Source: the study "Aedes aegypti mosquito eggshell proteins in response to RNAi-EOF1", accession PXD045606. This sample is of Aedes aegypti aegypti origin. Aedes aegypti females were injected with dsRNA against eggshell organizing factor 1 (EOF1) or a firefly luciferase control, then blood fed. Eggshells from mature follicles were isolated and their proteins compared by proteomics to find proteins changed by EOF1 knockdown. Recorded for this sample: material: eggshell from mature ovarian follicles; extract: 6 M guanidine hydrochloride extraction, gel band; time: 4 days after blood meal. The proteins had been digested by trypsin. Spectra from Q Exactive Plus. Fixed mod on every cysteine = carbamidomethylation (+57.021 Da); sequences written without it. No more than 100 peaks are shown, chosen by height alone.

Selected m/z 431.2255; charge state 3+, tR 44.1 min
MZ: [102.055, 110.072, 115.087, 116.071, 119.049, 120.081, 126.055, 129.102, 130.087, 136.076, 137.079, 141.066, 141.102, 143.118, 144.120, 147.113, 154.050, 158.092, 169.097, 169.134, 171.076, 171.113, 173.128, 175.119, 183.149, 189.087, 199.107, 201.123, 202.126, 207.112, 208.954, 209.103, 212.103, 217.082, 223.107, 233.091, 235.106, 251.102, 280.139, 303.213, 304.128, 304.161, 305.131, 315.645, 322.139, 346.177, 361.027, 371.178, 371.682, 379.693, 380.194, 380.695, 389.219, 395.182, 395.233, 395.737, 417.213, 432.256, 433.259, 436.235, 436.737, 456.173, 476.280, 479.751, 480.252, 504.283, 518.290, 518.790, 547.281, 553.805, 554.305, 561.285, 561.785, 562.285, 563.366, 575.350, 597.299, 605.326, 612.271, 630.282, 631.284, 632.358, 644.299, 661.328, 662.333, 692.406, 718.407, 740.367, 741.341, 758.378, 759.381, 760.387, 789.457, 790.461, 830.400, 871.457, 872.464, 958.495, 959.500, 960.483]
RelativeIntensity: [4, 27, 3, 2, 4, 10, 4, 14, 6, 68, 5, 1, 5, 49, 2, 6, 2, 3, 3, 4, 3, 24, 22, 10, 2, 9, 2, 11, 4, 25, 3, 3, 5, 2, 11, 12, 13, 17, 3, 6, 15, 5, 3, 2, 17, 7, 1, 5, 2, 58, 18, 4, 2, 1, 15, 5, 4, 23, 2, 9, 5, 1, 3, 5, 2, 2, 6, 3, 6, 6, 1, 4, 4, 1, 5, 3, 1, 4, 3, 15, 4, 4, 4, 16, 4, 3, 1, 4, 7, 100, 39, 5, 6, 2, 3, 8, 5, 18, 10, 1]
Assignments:
imm(E): 102.055
y1-H2O: 129.102
y1-NH3: 130.087
imm(Y): 136.076
imm(Y) 13C: 137.079
a2: 143.118
a2 13C: 144.120
y1: 147.113
b2: 171.113
int SL-CO: 173.128
int SL: 201.123
int SL 13C: 202.126
int AY-CO: 207.112
int PN: 212.103
int YS-CO: 223.107
int YS-H2O: 233.091
int AY: 235.106
int YS: 251.102
y2: 303.213
int AYS-H2O: 304.128
int AYS-H2O 13C: 305.131
int AYS: 322.139
y6-NH3++: 371.178
y6-NH3++ 13C: 371.682
y6++: 379.693
y6++ 13C: 380.194
y6++ 13C2: 380.695
y7++: 436.235
y7++ 13C: 436.737
int PNDE: 456.173
y8++: 479.751
y8++ 13C: 480.252
y4: 547.281
y9++: 561.285
y9++ 13C: 561.785
y9++ 13C2: 562.285
int PNDER: 612.271
y5-NH3: 644.299
y5: 661.328
y5 13C: 662.333
y6-H2O: 740.367
y6: 758.378
y6 13C: 759.381
y6 13C2: 760.387
y7: 871.457
y7 13C: 872.464
y8: 958.495
y8 13C: 959.500
Hits:
- VAYSLPNDERK | 0.99
Modifications: none; Calculated mass: 1290.6568 Da; Bond coverage: 8 of 10; Neutral mass: 1290.655 Da